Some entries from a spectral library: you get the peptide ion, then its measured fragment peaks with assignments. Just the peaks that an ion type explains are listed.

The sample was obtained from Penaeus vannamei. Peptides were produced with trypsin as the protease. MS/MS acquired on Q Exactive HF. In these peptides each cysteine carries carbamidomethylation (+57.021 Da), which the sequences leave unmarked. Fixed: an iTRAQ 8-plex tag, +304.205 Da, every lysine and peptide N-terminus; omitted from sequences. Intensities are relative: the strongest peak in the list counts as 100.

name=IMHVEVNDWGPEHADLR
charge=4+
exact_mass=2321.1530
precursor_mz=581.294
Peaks
- 894.4390 : 22% y8
- 837.4186 : 17% y7
- 740.3651 : 9% y6
- 686.3951 : 15% b3
- 621.8246 : 24% b8²⁺
- 611.3247 : 20% y5
- 564.3148 : 6% b7²⁺
- 549.3333 : 46% b2
- 474.2685 : 11% y4
- 457.7554 : 30% b5²⁺
- 447.7261 : 8% y8²⁺
- 419.2097 : 8% y7²⁺
- 418.2935 : 48% b1
- 403.2299 : 7% y3
- 393.2340 : 13% b4²⁺
- 343.6995 : 36% b3²⁺
- 306.1674 : 11% y5²⁺
- 288.2022 : 100% y2
- 230.0764 : 7% internal ND
- 229.1176 : 14% internal VE
- 201.1230 : 15% internal VE-CO
- 175.1187 : 29% y1
- 159.0912 : 37% immonium W
- 110.0713 : 95% immonium H
- 104.0531 : 14% immonium M
- 102.0553 : 7% immonium E
Est. probability: 99%

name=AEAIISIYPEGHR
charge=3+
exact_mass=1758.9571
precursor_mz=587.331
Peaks
- 1071.5549 : 9% y9
- 958.4727 : 41% y8
- 889.5295 : 10% b6
- 871.5246 : 26% b6-H2O
- 802.5002 : 11% b5
- 758.3576 : 43% y6
- 689.4139 : 62% b4
- 595.2943 : 80% y5
- 576.3271 : 100% b3
- 505.2901 : 32% b2
- 498.2421 : 9% y4
- 376.2477 : 16% b1
- 369.1993 : 26% y3
- 298.2108 : 15% internal AII
- 298.1512 : 20% y5²⁺
- 175.1190 : 33% y1
- 136.0756 : 71% immonium Y
- 110.0714 : 44% immonium H
Est. probability: 90%

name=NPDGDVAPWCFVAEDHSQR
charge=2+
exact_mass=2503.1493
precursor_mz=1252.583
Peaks
- 2085.8955 : 7% y18
- 1873.8397 : 6% y16
- 1701.7751 : 7% y14
- 1602.7157 : 7% y13
- 1531.6759 : 19% y12
- 1514.6567 : 3% y12-NH3
- 1248.5383 : 4% y10
- 1243.5624 : 2% precursor-H2O²⁺
- 1088.5132 : 3% y9
- 973.4800 : 16% b7
- 941.4348 : 3% y8
- 902.4460 : 11% b6
- 842.3751 : 7% y7
- 803.3769 : 22% b5
- 771.3371 : 3% y6
- 642.2941 : 8% y5
- 631.3288 : 18% b3
- 527.2674 : 57% y4
- 516.3016 : 6% b2
- 510.2440 : 3% y4-NH3
- 509.2533 : 2% y4-H2O
- 444.1690 : 2% internal PWC
- 419.2484 : 100% b1
- 391.2535 : 10% a1
- 390.2076 : 4% y3
- 385.1340 : 5% internal PDGD
- 303.1771 : 3% y2
- 175.1187 : 11% y1
- 110.0713 : 6% immonium H
Est. probability: 99%

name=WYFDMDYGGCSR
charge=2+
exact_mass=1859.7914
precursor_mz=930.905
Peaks
- 1370.5129 : 29% y11
- 1207.4510 : 19% y10
- 1162.5137 : 9% b6
- 1060.3809 : 11% y9
- 945.3552 : 43% y8
- 916.4473 : 12% b4
- 814.3112 : 8% y7
- 797.2919 : 4% y7-NH3
- 699.2878 : 100% y6
- 682.2612 : 9% y6-NH3
- 654.3502 : 11% b2
- 626.3580 : 7% a2
- 536.2268 : 13% y5
- 519.1972 : 6% y5-NH3
- 491.2895 : 40% b1
- 479.2039 : 3% y4
- 463.2946 : 27% a1
- 462.1740 : 4% y4-NH3
- 405.1545 : 6% y3-NH3
- 262.1512 : 6% y2
- 245.1237 : 6% y2-NH3
- 175.1190 : 18% y1
- 159.0914 : 6% immonium W
- 158.0925 : 8% y1-NH3
- 136.0752 : 12% immonium Y
- 133.0428 : 6% immonium C(cam)
- 112.0872 : 5% immonium R-NH3
Est. probability: 99%

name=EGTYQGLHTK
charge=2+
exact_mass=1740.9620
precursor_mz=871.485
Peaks
- 1308.7039 : 36% y9
- 1291.6842 : 13% b9
- 1190.6172 : 18% b8
- 1053.5486 : 47% b7
- 940.4665 : 42% b6
- 883.4401 : 31% b5
- 862.4838 : 40% precursor-H2O²⁺
- 859.5349 : 25% y5
- 855.4461 : 10% a5
- 802.5129 : 10% y4
- 755.3829 : 23% b4
- 689.4259 : 46% y3
- 595.8068 : 10% b8²⁺
- 592.3240 : 26% b3
- 574.3137 : 10% b3-H2O
- 552.3635 : 57% y2
- 491.2758 : 22% b2
- 451.3153 : 64% y1
- 434.2522 : 100% b1
- 136.0757 : 18% immonium Y
- 110.0716 : 44% immonium H
Est. probability: 99%